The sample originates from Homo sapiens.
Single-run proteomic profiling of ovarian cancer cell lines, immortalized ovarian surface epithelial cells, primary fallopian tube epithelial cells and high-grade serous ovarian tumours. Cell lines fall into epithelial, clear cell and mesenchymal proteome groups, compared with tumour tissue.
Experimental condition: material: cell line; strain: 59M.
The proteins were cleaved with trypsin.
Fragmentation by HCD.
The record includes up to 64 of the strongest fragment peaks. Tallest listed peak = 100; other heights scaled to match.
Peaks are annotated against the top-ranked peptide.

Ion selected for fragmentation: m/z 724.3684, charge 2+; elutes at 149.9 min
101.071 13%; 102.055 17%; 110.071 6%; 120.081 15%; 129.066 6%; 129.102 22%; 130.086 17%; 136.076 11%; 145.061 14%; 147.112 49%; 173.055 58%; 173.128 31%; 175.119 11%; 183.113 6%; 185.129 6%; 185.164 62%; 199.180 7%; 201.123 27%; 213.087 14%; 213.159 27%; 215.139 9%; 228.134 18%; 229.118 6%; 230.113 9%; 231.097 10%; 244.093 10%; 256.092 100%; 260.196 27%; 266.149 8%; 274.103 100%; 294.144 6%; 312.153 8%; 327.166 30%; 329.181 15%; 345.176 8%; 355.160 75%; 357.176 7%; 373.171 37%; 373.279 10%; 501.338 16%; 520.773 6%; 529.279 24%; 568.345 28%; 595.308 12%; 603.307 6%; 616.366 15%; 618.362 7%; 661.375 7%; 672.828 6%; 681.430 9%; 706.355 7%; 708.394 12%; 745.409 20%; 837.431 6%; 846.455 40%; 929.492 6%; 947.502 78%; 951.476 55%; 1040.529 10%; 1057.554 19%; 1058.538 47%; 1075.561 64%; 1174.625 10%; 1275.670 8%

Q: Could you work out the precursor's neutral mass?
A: Applying (m/z − 1.00728) × 2 yields 1446.722 Da.

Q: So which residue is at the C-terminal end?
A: It is lysine (K).

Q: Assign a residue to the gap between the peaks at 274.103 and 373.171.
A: Observed 99.068, residue mass 99.068, matched to valine (V).

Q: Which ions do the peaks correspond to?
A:
y1: 147.112
y2: 260.196
y3: 373.279
y4: 501.338
y5: 616.366
y6: 745.409
y7: 846.455
y8: 947.502
y9: 1075.561
y10: 1174.625
y11: 1275.670
b1: 173.055
b2: 274.103
b3: 373.171
y1-18: 129.102
y1-17: 130.086
y8-18: 929.492
y9-18: 1057.554
y9-17: 1058.538
y9-18^2: 529.279
b2-18: 256.092
b3-18: 355.160
a1: 145.061
a3: 345.176
int(TV-28): 173.128
int(TV-18): 183.113
int(TV): 201.123
int(TE-18): 213.087
int(VQ): 228.134
int(QT): 230.113
int(TE): 231.097
int(DQ): 244.093
int(TVQ): 329.181
int(DQI): 357.176
immonium Q: 101.071
immonium E: 102.055

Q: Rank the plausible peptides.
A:
  (+43.01)-ETVQTTEDQILK (prob. 0.99)

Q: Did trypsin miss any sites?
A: None present.

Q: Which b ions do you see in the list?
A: b1, b2 and b3.